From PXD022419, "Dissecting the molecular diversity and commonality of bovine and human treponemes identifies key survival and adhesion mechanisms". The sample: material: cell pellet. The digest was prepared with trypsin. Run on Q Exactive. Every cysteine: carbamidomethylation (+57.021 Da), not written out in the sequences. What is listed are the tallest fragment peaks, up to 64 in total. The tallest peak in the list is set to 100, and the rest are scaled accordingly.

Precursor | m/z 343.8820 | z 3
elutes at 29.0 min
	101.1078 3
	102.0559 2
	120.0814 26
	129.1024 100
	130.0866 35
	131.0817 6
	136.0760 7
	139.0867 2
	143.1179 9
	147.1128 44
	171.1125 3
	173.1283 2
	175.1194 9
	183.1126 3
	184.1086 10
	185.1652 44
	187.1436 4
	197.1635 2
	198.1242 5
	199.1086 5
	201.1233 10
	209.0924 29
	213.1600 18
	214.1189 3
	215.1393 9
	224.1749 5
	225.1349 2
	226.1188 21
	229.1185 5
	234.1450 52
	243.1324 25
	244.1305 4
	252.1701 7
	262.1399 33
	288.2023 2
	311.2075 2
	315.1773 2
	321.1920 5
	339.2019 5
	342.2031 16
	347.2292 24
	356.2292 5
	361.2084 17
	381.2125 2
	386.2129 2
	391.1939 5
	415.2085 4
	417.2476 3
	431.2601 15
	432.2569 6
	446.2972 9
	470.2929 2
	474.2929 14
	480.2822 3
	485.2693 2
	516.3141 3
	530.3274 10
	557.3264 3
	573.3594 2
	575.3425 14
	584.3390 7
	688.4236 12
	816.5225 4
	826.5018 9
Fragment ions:
101.1078	imm K
102.0559	imm E
129.1024	y(1)-H2O
130.0866	y(1)-NH3
147.1128	y(1)
214.1189	b(2)
215.1393	y(4)-NH3++
234.1450	y(2)
342.2031	internal-LEV
347.2292	y(3)
356.2292	internal-NKL
446.2972	y(4)
485.2693	internal-NKLE
557.3264	y(5)-H2O
575.3425	y(5)
584.3390	b(5)
688.4236	y(6)
816.5225	y(7)
Best match: VNKLEVLSK
Estimated confidence: very strong
Close rivals: none found
Modifications: none
Molecular formula: C46H84N12O14
Monoisotopic mass: 1028.6230 Da
Mass error: +1.1 ppm
Share of listed intensity explained: 46%
Cleavages seen: 7 of 8
Measured neutral mass: 1028.624 Da
Order not shown by the fragments: V1-N2